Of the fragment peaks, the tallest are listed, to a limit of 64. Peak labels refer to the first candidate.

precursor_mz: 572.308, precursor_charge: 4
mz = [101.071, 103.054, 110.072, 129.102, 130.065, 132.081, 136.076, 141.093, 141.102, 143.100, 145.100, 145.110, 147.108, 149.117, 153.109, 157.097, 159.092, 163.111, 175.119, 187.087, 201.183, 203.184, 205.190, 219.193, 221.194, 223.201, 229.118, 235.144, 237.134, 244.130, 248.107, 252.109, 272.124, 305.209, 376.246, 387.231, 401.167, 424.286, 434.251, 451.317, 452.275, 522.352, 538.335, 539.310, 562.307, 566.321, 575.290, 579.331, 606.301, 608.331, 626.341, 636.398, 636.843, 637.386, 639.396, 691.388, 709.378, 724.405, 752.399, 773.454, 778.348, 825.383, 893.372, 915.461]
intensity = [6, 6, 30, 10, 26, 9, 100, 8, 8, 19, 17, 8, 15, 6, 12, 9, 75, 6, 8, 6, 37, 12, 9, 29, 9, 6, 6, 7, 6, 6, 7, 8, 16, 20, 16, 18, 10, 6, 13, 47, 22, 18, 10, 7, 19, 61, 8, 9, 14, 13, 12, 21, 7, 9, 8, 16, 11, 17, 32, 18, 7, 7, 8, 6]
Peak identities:
immonium H: 110.072
int. GV-CO: 129.102
immonium Y: 136.076
int. GV: 157.097
immonium W: 159.092
int. VE: 229.118
int. VH: 237.134
int. HN: 252.109
int. VDG: 272.124
cleaved tag: 305.209
y4++: 387.231
int. DGVE: 401.167
a1+: 424.286
y1+: 451.317
b1+: 452.275
y2+: 522.352
b2+: 566.321
y8++: 579.331
y3+: 636.398
y9++: 636.843
a3+: 724.405
b3+: 752.399
y4+: 773.454
b4+: 915.461
Likeliest peptide: [+304.2054]-FNWYVDGVEVHNAK[+304.2054] - near certain, 99%
Chemical formula: C92[13C]14H156N26[15N]2O28
Calculated monoisotopic mass: 2285.2054 Da
Explained intensity: 55%
Bonds covered: 10 of 13
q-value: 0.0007
Residues whose order the peaks leave open: G7-V10

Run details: The sample was taken from Homo sapiens. Sample details: material: uterosacral ligament connective tissue. Cleaved with trypsin. Which instrument? Q Exactive.